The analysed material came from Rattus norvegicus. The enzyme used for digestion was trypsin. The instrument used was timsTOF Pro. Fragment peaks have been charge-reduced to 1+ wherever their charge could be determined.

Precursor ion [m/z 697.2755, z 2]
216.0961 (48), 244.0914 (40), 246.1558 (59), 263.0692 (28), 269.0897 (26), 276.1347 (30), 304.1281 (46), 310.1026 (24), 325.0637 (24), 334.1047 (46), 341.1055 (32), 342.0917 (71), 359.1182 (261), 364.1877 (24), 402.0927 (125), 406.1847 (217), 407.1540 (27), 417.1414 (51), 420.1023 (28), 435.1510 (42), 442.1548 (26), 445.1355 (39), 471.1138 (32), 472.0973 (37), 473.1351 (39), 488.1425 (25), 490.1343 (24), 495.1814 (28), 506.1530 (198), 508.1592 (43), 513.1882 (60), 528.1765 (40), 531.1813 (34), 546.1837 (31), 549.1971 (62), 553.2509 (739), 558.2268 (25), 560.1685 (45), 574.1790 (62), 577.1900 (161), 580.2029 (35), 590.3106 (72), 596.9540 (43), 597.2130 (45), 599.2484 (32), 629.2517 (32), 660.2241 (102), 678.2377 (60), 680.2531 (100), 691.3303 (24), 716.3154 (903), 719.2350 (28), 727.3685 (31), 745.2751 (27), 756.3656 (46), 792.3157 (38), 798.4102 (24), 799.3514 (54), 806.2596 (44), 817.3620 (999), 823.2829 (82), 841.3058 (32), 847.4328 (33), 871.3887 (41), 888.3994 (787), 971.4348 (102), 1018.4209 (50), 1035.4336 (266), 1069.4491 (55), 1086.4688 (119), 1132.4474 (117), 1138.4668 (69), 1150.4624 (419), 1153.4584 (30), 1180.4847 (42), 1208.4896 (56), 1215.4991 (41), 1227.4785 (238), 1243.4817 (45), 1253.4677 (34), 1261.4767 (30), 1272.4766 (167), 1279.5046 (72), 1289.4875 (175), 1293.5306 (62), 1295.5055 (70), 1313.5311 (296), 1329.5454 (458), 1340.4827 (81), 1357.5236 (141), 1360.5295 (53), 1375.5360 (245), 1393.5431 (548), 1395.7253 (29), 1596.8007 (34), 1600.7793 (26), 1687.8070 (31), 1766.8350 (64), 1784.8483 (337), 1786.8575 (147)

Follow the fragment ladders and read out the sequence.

Charge 2+ and m/z 697.2755 put the neutral mass of the precursor at 1392.536 Da.

The y series is read from the C-terminus and starts from water plus a proton (19.018):
y2 246.1558: +227.1380 = a gap that may be A + R, or L/I + N, or Q + V (this step gives no order)
y3 406.1847: +160.0289 = C(+57.02)
y4 553.2509: +147.0662 = F
y5 716.3154: +163.0645 = Y
y6 817.3620: +101.0466 = T
y7 888.3994: +71.0374 = A
y8 1035.4336: +147.0342 = M(+15.99)
y9 1150.4624: +115.0288 = D
y10 1279.5046: +129.0422 = E
Gap between the last y ion and the whole peptide (MH+): 114.04 = N

Stepping through the b ions from the N-terminus, beginning from a proton (1.007):
b2 244.0914: +243.0841 = a gap that may be D + Q, or E + N, or G + W (this step gives no order)
b3 359.1182: +115.0268 = D
b4 506.1530: +147.0348 = M(+15.99)
b5 577.1900: +71.0370 = A
b6 678.2377: +101.0477 = T
b7 841.3058: +163.0681 = Y

Partial sequence: NEDM[Oxidation]ATYFC[Carbamidomethyl](227.1380 Da).

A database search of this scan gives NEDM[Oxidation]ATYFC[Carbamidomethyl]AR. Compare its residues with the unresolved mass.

Gap 227.1380 -> AR (227.138)
The peptide's calculated mass is 1392.544 Da.

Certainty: 99%
What each peak is: 246.16: y2, 406.18: y3, 553.25: y4, 716.32: y5, 817.36: y6, 888.40: y7, 1035.43: y8, 1150.46: y9, 1279.50: y10, 244.09: b2, 359.12: b3, 506.15: b4, 577.19: b5, 678.24: b6, 841.31: b7, 799.35: y6-H2O, 971.43: y8-CH4SO, 1086.47: y9-CH4SO, 1132.45: y9-H2O, 1215.50: y10-CH4SO, 341.11: b3-H2O, 342.09: b3-NH3, 442.15: b4-CH4SO, 488.14: b4-H2O, 513.19: b5-CH4SO, 560.17: b5-NH3, 660.22: b6-H2O, 823.28: b7-H2O, 216.10: a2, 549.20: a5, 1393.54: precursor, 263.07: DM[Oxidation] internal, 334.10: DM[Oxidation]A internal, 435.15: DM[Oxidation]AT internal